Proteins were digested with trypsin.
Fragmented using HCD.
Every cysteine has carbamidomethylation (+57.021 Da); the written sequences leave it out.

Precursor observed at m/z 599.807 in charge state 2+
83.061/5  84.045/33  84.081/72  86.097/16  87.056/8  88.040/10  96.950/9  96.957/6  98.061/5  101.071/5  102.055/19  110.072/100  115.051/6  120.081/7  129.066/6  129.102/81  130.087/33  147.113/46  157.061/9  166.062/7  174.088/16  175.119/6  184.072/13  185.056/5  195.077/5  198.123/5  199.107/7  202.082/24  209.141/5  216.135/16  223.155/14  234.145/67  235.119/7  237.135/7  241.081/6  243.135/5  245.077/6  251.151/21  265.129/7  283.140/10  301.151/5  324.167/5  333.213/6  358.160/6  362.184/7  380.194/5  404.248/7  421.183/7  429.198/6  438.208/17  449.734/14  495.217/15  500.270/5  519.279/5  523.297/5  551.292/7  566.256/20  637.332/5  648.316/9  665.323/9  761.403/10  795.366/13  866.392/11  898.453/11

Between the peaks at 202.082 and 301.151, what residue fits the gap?
The step is 99.069; valine (V) has residue mass 99.068 and matches it.

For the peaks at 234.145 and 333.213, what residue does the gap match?
Here the gap is 99.068, a match for valine (V) with its residue mass of 99.068.

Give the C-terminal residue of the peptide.
Lysine (K).

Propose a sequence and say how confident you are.
NSVHLEDAVSK - very high

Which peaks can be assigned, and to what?
110.072 immonium H, 129.102 y1-H2O, 84.081 immonium K-NH3, 234.145 y2, 147.113 y1, 130.087 y1-NH3, 84.045 immonium E-H2O, 202.082 b2, 251.151 int HL, 102.055 immonium E, 438.208 b4, 86.097 immonium L/I, 216.135 y2-H2O, 174.088 a2, 495.217 int HLED, 449.734 y8^2, 223.155 int HL-CO, 795.366 b7, 184.072 b2-H2O, 898.453 y8, 866.392 b8, 761.403 y7, 283.140 b3-H2O, 88.040 immonium D, 648.316 y6, 87.056 a1, 404.248 y4, 237.135 int VH, 421.183 b4-NH3, 551.292 b5, 362.184 int HLE-H2O, 245.077 int ED, 358.160 int LED, 429.198 int LEDA, 333.213 y3, 301.151 b3, 380.194 int HLE, 209.141 int VH-CO, 324.167 int SVH, 523.297 a5, 243.135 int LE, 185.056 b2-NH3, 519.279 y5

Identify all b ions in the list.
b2, b3, b4, b5, b7 and b8.

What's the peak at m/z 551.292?
Ion: b5. m/z: 551.292. Corresponds to the first 5 residues (NSVHL), charge 1+.

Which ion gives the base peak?
m/z 110.072 is due to immonium H, that is, the immonium ion of histidine.

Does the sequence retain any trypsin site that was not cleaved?
No, none.